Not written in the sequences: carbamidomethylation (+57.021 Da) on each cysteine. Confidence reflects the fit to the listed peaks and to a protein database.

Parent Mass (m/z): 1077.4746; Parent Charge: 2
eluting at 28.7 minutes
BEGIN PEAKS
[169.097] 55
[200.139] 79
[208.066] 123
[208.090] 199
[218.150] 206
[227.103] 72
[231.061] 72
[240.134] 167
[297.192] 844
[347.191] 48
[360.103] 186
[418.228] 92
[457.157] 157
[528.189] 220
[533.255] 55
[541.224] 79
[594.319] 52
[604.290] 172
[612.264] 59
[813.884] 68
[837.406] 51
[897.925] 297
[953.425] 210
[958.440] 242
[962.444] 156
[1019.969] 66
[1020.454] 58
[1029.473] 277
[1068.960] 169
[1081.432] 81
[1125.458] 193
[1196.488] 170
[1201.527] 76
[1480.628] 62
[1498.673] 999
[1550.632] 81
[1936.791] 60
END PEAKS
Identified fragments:
218.15 y(2)
347.19 y(3)
418.23 y(4)
533.26 y(5)
604.29 y(6)
958.44 y(10)
1029.47 y(11)
1201.53 y(13)
1498.67 y(16)
813.88 y(17)^2+
897.93 y(19)^2+
962.44 y(20)^2+
1019.97 y(21)^2+
231.06 b(2)
360.10 b(3)
457.16 b(4)
528.19 b(5)
953.43 b(9)
1125.46 b(11)
1196.49 b(12)
1550.63 b(16)
1936.79 b(20)
200.14 y(2)-18
1480.63 y(16)-18
1068.96 precursor-17^2+
169.10 internal-PA
227.10 internal-EP
240.13 internal-APA
297.19 internal-PAK
541.22 internal-PAEGDA
594.32 internal-PAKPAE
Peptide call: DDEPAKPAEGDAPAADADAEKA (99%)
Modifications: none | Chemical formula: C88H136N24O39 | Precursor mass error: -2.3 ppm | Bond coverage: 14 of 21 | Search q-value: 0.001 | Protein match: Polyribonucleotide nucleotidyltransferase (pnp, A0A9R0UBP2) | Position in protein: 729-750 | Neutral mass: 2152.935 Da | Specificity: one end was not made by the enzyme

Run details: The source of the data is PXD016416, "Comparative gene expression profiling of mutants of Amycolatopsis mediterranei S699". The sample was prepared from Amycolatopsis mediterranei S699. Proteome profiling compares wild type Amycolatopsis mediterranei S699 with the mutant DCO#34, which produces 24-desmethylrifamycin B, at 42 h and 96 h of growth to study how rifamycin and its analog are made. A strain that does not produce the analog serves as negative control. Enzymatic digestion was performed using trypsin. The mass spectrometer was Q Exactive.